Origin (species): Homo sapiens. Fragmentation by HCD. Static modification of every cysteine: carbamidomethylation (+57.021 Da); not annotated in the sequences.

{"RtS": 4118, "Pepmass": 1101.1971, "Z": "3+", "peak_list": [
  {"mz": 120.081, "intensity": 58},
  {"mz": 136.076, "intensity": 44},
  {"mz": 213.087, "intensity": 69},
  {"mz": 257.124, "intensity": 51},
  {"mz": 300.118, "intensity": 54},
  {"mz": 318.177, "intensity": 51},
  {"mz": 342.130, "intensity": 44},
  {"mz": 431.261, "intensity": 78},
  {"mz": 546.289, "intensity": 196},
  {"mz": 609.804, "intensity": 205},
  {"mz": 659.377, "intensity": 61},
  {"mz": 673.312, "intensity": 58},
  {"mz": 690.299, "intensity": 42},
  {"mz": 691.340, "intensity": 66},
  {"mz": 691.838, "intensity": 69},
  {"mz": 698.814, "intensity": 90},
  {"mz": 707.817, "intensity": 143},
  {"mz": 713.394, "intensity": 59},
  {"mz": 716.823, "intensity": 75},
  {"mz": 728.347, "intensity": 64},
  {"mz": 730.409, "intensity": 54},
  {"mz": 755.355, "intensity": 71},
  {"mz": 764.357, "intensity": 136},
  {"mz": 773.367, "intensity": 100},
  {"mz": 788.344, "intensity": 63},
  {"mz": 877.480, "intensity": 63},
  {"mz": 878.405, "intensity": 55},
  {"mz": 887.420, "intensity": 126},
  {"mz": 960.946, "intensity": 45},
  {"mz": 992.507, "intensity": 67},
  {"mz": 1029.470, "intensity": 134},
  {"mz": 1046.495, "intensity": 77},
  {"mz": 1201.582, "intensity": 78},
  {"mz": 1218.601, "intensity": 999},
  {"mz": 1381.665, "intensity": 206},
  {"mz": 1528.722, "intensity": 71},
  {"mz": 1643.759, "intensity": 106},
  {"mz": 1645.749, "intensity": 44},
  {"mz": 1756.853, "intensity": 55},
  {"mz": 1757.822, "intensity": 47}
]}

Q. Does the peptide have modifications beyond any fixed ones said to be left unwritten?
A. Yes, the peptide carries acetylation on the N-terminus.

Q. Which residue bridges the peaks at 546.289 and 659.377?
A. Measured gap 113.088 versus residue mass 113.084: a match to leucine or isoleucine (L/I).

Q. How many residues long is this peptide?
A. Length: 28 residues.

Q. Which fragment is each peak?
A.
  120.08 immonium F
  136.08 immonium Y
  213.09 int. DP
  300.12 int. SDP
  318.18 y3
  342.13 int. PED
  431.26 y4
  546.29 y5
  609.80 y11^2+
  659.38 y6
  673.31 b11^2+
  691.34 y12^2+
  691.84 y12^2+ isotope
  707.82 b12-H2O^2+
  713.39 y7-NH3
  716.82 b12^2+
  730.41 y7
  764.36 b13-H2O^2+
  773.37 b13^2+
  877.48 y8
  887.42 b15^2+
  960.95 b16^2+
  992.51 y9
  1029.47 b8-NH3
  1046.50 b8
  1201.58 y11-NH3
  1218.60 y11
  1381.67 y12
  1528.72 y13
  1643.76 y14
  1756.85 y15

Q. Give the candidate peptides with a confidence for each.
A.
1. (ac)-SWRKLMSDPDSSIIDFYPEDFAIDLNGK - 0.99